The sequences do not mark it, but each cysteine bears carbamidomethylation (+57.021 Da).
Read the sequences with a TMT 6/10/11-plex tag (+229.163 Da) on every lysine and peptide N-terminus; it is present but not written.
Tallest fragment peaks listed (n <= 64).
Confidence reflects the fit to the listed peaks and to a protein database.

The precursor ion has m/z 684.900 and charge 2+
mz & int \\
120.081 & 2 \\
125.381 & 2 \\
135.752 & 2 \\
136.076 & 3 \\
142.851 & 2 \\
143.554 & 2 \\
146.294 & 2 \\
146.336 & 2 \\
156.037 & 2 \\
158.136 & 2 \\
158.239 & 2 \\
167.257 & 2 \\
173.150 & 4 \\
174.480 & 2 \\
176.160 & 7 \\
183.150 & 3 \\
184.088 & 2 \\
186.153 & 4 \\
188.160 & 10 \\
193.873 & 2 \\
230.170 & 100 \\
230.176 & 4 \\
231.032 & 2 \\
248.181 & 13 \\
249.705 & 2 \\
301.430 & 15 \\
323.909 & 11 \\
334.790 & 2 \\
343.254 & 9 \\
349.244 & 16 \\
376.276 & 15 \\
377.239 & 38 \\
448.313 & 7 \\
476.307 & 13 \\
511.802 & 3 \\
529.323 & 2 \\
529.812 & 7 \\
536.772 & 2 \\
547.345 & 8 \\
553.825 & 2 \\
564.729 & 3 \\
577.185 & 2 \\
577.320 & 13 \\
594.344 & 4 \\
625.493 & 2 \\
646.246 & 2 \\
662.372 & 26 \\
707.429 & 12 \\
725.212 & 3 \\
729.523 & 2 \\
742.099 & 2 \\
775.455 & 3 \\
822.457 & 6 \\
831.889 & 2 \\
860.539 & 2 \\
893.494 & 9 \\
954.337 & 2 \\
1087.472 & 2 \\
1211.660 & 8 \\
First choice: FVADLW(+31.99)K [0.90]
Mods: dioxidation on W6
Chemical formula: C60[13C]8H103N11[15N]2O16
Calculated monoisotopic mass: 1367.7855 Da
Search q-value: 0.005
Residues whose order the peaks leave open: none
Labelled peaks: Imm-F (120.081) | whole tag (230.170) | a1 (349.244) | y1 (376.276) | b1 (377.239) | a2 (448.313) | b2 (476.307) | b3 (547.345) | y2-NH3 (577.320) | y2 (594.344) | b4 (662.372) | y3 (707.429) | b5 (775.455) | y4 (822.457) | y5 (893.494)

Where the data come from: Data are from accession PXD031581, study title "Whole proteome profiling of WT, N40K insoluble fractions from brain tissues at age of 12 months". Organism: Mus musculus. Recorded for this sample: run type: fraction series; material: hippocampus; time: 12 months of age; extract: RIPA-insoluble fraction (8 M urea, 2% SDS); tmt mix: wild type and N40K transgenic; fraction: 35. The proteins underwent trypsin digestion. These are HCD spectra acquired on Q Exactive HF.